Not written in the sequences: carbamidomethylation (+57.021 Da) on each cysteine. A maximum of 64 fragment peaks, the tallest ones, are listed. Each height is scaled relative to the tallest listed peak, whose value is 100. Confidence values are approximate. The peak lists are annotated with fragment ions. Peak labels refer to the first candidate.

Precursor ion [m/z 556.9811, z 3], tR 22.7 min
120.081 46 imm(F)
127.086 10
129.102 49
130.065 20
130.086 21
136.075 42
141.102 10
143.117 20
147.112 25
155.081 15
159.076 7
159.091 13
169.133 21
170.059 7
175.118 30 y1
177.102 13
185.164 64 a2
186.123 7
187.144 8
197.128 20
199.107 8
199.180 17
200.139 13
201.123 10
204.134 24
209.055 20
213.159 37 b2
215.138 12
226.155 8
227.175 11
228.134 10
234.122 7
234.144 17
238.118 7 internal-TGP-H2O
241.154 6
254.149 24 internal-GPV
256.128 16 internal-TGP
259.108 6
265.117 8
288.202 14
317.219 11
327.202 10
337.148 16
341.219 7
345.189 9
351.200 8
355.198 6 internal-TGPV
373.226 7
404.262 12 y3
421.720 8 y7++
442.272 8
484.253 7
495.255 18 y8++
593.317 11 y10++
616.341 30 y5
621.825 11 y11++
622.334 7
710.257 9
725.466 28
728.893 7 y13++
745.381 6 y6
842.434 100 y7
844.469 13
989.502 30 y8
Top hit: VLLTGPVFPEPDKTR, probability 99%
Molecular formula: C77H125N19O22; Calculated mass: 1667.9247 Da; Error: -1.9 ppm; Backbone bonds with an ion: 9 of 14; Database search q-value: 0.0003; Observed mass: 1667.921 Da; Order taken from the database: V1-L2, L3-T4, P6-V7, P11-D12, K13-T14

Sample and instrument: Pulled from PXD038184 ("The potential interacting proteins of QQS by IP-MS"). Sample from Arabidopsis thaliana. The study looks for proteins that interact with QQS during Arabidopsis pollen development. Anther proteins from wild type and from plants overexpressing tagged QQS (35S:QQS-Flag or 35S:QQS-GFP) at flower stages 12-15 were immunoprecipitated with anti-Flag or GFP-Trap beads and analysed by mass spectrometry. Experimental condition: material: anthers; time: flower stage 12-15; extract: immunoprecipitate. Proteins were cut into peptides with trypsin. Spectra were acquired by HCD fragmentation; the instrument was LTQ.